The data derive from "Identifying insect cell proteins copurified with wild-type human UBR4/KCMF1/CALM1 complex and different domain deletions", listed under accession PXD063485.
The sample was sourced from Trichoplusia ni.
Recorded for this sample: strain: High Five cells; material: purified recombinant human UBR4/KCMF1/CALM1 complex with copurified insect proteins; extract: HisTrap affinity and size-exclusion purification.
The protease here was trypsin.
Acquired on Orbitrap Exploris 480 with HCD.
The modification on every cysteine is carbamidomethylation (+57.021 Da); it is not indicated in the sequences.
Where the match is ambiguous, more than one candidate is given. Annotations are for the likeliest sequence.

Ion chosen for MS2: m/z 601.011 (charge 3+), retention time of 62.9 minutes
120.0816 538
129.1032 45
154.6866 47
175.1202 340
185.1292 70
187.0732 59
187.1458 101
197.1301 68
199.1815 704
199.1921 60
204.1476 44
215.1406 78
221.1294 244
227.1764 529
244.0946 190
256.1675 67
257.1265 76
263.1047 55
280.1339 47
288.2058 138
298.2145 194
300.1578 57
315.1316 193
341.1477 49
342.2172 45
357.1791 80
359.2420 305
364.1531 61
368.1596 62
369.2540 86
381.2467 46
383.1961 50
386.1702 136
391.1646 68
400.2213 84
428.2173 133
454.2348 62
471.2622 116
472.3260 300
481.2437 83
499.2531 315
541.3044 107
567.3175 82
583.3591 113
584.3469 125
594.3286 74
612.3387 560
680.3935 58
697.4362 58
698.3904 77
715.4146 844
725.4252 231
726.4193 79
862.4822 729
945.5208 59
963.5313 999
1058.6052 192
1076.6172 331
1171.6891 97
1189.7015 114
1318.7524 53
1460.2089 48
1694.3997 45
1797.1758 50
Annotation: 175.1202 [y1 +R], 288.2058 [y2 +L], 359.2420 [y3 +A], 472.3260 [y4 +L], 715.4146 [y6 +DQ], 862.4822 [y7 +F], 963.5313 [y8 +T], 1076.6172 [y9 +L], 1189.7015 [y10 +I], 1318.7524 [y11 +E], 227.1764 [b2 +IL], 298.2145 [b3 +A], 369.2540 [b4 +A], 612.3387 [b7 +GGE], 725.4252 [b8 +I], 342.2172 [y3-NH3], 583.3591 [y5-NH3], 698.3904 [y6-NH3], 945.5208 [y8-H2O], 1058.6052 [y9-H2O], 1171.6891 [y10-H2O], 594.3286 [b7-H2O], 199.1815 [a2], 584.3469 [a7], 185.1292 [internal LA], 187.0732 [internal GE], 187.1458 [internal LT-CO], 197.1301 [internal LT-H2O], 215.1406 [internal LT], 244.0946 [internal DQ], 256.1675 [internal LAA], 257.1265 [internal AAGG], 263.1047 [internal FD], 300.1578 [internal GEI], 315.1316 [internal AGGE], 357.1791 [internal DQL], 364.1531 [internal TFD], 391.1646 [internal FDQ], 428.2173 [internal DQLA], 120.0816 [imm. F]
Best match: ILAAGGEILTFDQLALR - confident, 99%
Bond coverage: 13 of 16
Protein match: Large ribosomal subunit protein eL18 (LOC113498215, A0A7E5W030)
Organism: Trichoplusia ni
Measured neutral mass: 1800.011 Da
Residues whose order the peaks leave open: D12-Q13